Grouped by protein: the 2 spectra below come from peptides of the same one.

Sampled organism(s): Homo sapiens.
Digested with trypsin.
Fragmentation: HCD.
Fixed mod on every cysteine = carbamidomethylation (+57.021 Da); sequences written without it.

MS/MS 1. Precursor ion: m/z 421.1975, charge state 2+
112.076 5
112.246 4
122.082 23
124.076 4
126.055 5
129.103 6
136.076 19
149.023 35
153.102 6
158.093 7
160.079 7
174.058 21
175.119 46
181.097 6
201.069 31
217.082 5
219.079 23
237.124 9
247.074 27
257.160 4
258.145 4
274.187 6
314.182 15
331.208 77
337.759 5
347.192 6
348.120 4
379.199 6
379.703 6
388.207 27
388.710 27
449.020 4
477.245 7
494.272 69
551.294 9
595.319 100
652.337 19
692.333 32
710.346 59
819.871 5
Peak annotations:
* 175.119 = y1 +R
* 274.187 = y2 +V
* 331.208 = y3 +G
* 494.272 = y4 +Y
* 595.319 = y5 +T
* 652.337 = y6 +G
* 247.074 = b2 +(ac)-M(ox)G
* 348.120 = b3 +T
* 158.093 = y1-NH3
* 257.160 = y2-NH3
* 314.182 = y3-NH3
* 477.245 = y4-NH3
* 219.079 = a2
* 136.076 = imm Y
Hits:
#1 (ac)-M(ox)GTYGVR 0.99

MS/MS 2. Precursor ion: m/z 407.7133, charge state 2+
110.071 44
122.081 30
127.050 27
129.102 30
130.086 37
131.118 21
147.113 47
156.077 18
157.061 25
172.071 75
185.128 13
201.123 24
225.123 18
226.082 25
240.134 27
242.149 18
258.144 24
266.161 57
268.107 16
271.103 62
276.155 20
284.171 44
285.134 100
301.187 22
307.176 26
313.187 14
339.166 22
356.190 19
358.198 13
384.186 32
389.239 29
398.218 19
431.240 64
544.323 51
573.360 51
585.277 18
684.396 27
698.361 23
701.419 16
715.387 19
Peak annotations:
* 147.113 = y1 +K
* 284.171 = y2 +H
* 431.240 = y3 +F
* 544.323 = y4 +I
* 715.387 = y6 +GN
* 358.198 = y6++
* 157.061 = b2 +(ac)-GG
* 271.103 = b3 +N
* 384.186 = b4 +I
* 129.102 = y1-H2O
* 130.086 = y1-NH3
* 266.161 = y2-H2O
* 698.361 = y6-NH3
* 356.190 = a4
* 398.218 = int IFH
* 110.071 = imm H
Hits:
#1 (ac)-GGNIFHK 0.99

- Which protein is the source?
  Intercellular adhesion molecule 2 (ICAM2, P13598).

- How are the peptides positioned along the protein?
  GGNIFHK (200-206), MGTYGVR (257-263).

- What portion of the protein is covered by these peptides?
  5% coverage, from 14 of 275 residues.